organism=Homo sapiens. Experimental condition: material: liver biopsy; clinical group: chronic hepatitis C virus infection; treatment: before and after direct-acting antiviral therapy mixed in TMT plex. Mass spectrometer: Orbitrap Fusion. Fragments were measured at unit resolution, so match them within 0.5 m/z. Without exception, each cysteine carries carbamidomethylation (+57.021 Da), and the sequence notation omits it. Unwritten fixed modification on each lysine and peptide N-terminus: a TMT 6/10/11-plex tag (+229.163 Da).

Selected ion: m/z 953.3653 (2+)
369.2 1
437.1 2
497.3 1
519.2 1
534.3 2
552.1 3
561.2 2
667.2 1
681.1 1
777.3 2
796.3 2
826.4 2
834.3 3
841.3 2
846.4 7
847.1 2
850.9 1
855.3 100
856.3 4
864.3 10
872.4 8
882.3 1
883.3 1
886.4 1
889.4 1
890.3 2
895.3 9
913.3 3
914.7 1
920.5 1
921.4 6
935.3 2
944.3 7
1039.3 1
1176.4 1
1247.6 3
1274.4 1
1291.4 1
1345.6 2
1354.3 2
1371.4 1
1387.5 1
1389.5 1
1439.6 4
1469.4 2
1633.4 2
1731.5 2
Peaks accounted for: none made
Potential peptides: not identified
Neutral mass: 1904.716 Da